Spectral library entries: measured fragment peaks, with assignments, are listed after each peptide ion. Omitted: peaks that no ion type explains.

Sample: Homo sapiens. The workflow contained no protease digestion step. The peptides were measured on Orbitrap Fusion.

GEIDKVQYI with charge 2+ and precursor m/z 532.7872
102.055	13	Imm-E
132.102	35	y1
136.076	100	Imm-Y
159.077	56	a2
187.072	48	b2
295.166	39	y2
343.199	13	int DKV
357.213	16	int IDK
405.215	19	y3-H2O
456.283	29	int IDKV
471.258	13	int DKVQ
624.337	35	b6-H2O
642.348	41	b6
650.389	12	y5
747.404	20	y6-H2O
748.392	11	y6-NH3
765.416	41	y6
770.406	34	b7
878.502	17	y7
Assignment confidence: 99%

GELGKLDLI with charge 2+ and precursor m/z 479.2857
102.055	21	Imm-E
132.102	55	y1
159.076	100	a2
186.124	46	int GK
187.072	84	b2
201.124	11	int LD-CO
229.119	10	int LD
245.187	13	y2
299.208	28	int LGK
300.156	8	b3
342.203	16	y3-H2O
357.214	9	int KLD
412.292	46	int LGKL
414.235	54	int GKLD
470.299	12	int KLDL
580.343	12	b6-H2O
598.356	13	b6
601.392	11	y5
640.405	57	y6-H2O
658.416	65	y6
713.385	56	b7
771.500	33	y7
826.471	18	b8
Assignment confidence: 99%

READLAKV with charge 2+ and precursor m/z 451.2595
200.139	6	int AK
229.155	6	y2-NH3
246.181	8	y2
269.124	2	b2-NH3
317.218	1	y3
357.188	2	b3
455.188	16	b4-NH3
472.215	100	b4
557.305	3	a5
568.273	5	b5-NH3
585.299	61	b5
628.342	65	a6
638.325	2	b6-H2O
639.311	5	b6-NH3
656.337	60	b6
784.432	7	b7
Assignment confidence: 99%

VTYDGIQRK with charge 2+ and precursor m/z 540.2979
129.102	7	y1-H2O
136.076	35	Imm-Y
173.129	25	a2
183.112	3	b2-H2O
201.124	16	b2
251.102	3	int YD-CO
279.098	3	int YD
301.194	6	y5 2+
303.214	4	y2
358.706	5	y6 2+
380.145	4	int TYD
431.232	3	y7-H2O 2+
431.273	12	y3
440.238	16	y7 2+
490.762	22	y8 2+
544.359	6	y4
584.351	6	y5-NH3
601.379	89	y5
698.397	5	y6-H2O
699.382	6	y6-NH3
716.406	80	y6
861.458	7	y7-H2O
862.447	7	y7-NH3
879.469	100	y7
962.506	4	y8-H2O
980.517	37	y8
Assignment confidence: 99%